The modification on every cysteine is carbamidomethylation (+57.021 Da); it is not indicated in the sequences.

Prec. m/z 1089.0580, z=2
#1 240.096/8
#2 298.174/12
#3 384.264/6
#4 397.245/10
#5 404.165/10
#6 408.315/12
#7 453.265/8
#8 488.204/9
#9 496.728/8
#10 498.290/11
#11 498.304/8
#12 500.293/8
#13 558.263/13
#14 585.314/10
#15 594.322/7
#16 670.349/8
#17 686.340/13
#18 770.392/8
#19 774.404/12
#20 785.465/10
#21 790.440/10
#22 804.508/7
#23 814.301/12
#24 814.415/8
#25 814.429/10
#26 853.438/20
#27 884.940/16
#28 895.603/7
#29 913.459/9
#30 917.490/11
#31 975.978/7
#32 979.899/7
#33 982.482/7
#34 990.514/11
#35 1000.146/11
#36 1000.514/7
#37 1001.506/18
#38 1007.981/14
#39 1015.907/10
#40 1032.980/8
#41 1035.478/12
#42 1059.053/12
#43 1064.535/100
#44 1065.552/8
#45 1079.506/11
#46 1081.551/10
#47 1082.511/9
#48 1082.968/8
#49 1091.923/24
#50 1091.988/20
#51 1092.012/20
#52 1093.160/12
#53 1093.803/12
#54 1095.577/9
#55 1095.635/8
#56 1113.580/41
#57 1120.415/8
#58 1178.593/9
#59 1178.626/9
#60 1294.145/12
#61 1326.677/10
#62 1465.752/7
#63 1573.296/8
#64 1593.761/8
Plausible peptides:
1. TPVLSSQTWLPNPVVYM[Oxidation]TK [0.90]
Mods: oxidation on M17
Formula: C100H157N23O29S
Calculated monoisotopic mass: 2176.1238 Da
Precursor error: -10.3 ppm
Share of listed intensity explained: 33%
Bonds covered: 8 of 18
Stretches of unproven order: T1-V3, L4-S5, Q7-T8, P11-N12, P13-V15, Y16-K19
Fragment ions: 298.17 -> b3 | 397.25 -> int(PVLS) | 498.29 -> b5 | 558.26 -> y4 | 585.31 -> b6 | 670.35 -> int(PNPVVY) | 814.43 -> b8 | 853.44 -> y7 | 982.48 -> b9-H2O | 1000.51 -> b9 | 1064.54 -> y9 | 1095.58 -> b10-H2O | 1113.58 -> b10

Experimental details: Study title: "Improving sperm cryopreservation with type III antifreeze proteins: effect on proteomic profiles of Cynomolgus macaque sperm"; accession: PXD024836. Sample details: organism: Macaca fascicularis; material: sperm. Protein digestion was performed with trypsin. The mass spectrometer used for acquisition was timsTOF Pro.